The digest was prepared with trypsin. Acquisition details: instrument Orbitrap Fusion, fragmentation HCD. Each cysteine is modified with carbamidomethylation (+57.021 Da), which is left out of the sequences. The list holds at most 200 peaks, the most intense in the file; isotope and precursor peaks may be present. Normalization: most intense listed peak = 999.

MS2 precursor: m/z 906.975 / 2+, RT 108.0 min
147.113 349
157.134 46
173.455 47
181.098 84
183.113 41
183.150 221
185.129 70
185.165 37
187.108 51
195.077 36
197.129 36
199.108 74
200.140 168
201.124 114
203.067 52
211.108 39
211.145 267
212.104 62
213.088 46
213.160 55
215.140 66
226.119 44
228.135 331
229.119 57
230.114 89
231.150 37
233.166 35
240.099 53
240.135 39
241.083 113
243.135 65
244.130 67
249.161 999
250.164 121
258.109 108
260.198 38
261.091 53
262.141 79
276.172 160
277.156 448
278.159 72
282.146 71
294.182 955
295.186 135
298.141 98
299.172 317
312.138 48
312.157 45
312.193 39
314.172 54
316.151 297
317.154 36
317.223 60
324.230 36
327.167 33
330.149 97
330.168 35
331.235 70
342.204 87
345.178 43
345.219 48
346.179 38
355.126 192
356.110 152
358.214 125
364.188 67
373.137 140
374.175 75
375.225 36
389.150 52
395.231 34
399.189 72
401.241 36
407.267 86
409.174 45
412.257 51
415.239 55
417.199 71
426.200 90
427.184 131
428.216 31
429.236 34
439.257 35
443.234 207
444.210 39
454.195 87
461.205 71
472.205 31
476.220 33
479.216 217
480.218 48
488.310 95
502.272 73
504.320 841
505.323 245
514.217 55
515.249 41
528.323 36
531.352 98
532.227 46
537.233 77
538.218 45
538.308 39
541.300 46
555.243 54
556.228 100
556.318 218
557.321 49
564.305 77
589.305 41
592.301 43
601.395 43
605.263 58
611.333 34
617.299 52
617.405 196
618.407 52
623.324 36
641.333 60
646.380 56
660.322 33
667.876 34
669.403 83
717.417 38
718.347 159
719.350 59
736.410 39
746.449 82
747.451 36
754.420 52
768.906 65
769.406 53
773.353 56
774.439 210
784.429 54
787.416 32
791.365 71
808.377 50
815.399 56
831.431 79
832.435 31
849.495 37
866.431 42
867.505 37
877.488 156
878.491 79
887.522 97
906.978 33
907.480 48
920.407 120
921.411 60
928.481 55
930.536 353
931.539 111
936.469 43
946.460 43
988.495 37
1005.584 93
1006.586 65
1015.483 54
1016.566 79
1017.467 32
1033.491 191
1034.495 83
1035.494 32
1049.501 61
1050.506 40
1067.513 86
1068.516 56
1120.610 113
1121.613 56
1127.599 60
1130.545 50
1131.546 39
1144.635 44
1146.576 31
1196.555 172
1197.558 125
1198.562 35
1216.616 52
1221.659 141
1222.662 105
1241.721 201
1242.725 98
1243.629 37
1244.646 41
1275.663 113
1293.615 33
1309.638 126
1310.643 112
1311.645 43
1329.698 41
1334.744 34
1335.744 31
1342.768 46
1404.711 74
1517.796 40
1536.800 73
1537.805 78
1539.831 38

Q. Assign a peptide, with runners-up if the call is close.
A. YLSDLTDKMELPIFK (0.99)

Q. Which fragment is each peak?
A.
mz,ion
147.11,y1
249.16,a2
250.16,a2 iso1
276.17,y2-18
277.16,b2
278.16,b2 iso1
294.18,y2
295.19,y2 iso1
298.14,LSD-18 internal
312.16,DLT-18 internal
316.15,LSD internal
317.15,LSD internal iso1
324.23,LPI internal
327.17,TDK-18 internal
330.17,DLT internal
345.18,TDK internal
358.21,PIF internal
364.19,b3
374.18,MEL internal
407.27,y3
417.20,SDLT internal
429.24,LSDL internal
461.21,b4-18
476.22,TDKM internal
479.22,b4
480.22,b4 iso1
502.27,KMEL internal
504.32,y4
505.32,y4 iso1
564.31,a5
592.30,b5
611.33,y10^2+
617.41,y5
618.41,y5 iso1
667.88,y11^2+
746.45,y6
747.45,y6 iso1
768.91,y13^2+
769.41,y13^2+ iso1
808.38,b7
877.49,y7
878.49,y7 iso1
906.98,precursor^2+
907.48,precursor^2+ iso1
936.47,b8
1005.58,y8
1006.59,y8 iso1
1049.50,b9-18
1050.51,b9-18 iso1
1067.51,b9
1068.52,b9 iso1
1120.61,y9
1121.61,y9 iso1
1196.56,b10
1197.56,b10 iso1
1198.56,b10 iso2
1221.66,y10
1222.66,y10 iso1
1309.64,b11
1310.64,b11 iso1
1311.65,b11 iso2
1334.74,y11
1335.74,y11 iso1
1536.80,y13
1537.81,y13 iso1

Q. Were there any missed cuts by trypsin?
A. The missed-cleavage count is 1, with no cut after K8.

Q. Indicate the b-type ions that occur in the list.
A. b2, b3, b4, b5, b7, b8, b9, b10 and b11.